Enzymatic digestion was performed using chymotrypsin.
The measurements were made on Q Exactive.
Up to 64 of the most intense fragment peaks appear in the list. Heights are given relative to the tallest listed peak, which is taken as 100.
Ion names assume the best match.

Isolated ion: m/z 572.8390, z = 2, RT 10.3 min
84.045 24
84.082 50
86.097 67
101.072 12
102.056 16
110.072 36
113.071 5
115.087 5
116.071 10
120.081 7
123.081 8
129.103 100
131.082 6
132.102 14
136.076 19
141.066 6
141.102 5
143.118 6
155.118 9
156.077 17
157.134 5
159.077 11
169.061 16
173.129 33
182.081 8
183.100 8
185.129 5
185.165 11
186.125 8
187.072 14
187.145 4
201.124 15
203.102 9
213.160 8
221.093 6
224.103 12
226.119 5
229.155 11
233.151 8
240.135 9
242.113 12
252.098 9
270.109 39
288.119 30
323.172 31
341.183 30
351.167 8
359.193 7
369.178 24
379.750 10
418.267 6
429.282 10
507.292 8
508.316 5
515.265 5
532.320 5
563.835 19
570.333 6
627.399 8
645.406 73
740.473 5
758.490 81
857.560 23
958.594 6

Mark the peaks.
* 758.490 = y7
* 645.406 = y6
* 86.097 = imm. L/I
* 84.082 = imm. K-17
* 270.109 = b3-18
* 173.129 = internal-TV-28
* 288.119 = b3
* 369.178 = b4-18
* 84.045 = imm. E-18
* 857.560 = y8
* 563.835 = parent-18(2+)
* 102.056 = a1
* 169.061 = b2-18
* 201.124 = internal-TV
* 187.072 = b2
* 132.102 = y1
* 159.077 = a2
* 185.165 = internal-VI-28
* 379.750 = y7(2+)
* 429.282 = y8(2+)
* 186.125 = internal-KG
* 627.399 = y6-18
* 233.151 = y2
* 507.292 = b10(2+)
* 213.160 = internal-VI
* 418.267 = y4
* 185.129 = internal-IA
* 157.134 = internal-IA-28
* 508.316 = y10(2+)
* 740.473 = y7-18

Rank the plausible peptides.
EGTVIARKGTL
Est. probability: 99%